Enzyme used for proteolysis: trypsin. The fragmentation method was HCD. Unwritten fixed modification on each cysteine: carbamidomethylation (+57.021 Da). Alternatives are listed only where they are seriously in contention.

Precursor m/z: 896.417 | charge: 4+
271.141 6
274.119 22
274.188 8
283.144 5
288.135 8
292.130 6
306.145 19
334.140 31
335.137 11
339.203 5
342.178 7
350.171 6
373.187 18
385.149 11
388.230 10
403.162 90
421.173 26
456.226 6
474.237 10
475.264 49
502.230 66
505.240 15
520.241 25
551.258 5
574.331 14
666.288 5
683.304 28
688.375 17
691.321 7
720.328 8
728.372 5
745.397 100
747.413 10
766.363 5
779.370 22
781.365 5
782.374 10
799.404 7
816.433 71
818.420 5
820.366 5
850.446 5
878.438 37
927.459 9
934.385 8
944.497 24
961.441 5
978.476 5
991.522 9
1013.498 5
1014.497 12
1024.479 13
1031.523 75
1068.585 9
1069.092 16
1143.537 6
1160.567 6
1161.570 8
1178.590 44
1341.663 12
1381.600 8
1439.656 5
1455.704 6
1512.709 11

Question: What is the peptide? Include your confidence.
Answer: [Acetyl]-SGFSVYVGNAPFQTTEDDLGNYFSQAGNVSNVR, 0.99

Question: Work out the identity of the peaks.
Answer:
* 274.188 = y2
* 388.230 = y3
* 475.264 = y4
* 574.331 = y5
* 688.375 = y6
* 745.397 = y7
* 816.433 = y8
* 944.497 = y9
* 1031.523 = y10
* 1178.590 = y11
* 1341.663 = y12
* 1455.704 = y13
* 1512.709 = y14
* 334.140 = b3
* 421.173 = b4
* 520.241 = b5
* 683.304 = b6
* 782.374 = b7
* 1024.479 = b10
* 728.372 = y7-NH3
* 799.404 = y8-NH3
* 927.459 = y9-NH3
* 1014.497 = y10-NH3
* 1161.570 = y11-NH3
* 403.162 = b4-H2O
* 502.230 = b5-H2O
* 306.145 = a3
* 271.141 = int VGN
* 274.119 = int GFS-H2O
* 292.130 = int GFS
* 335.137 = int GNY
* 342.178 = int VGNA
* 350.171 = int SVY
* 373.187 = int PFQ
* 474.237 = int PFQT

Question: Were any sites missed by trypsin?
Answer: No missed sites.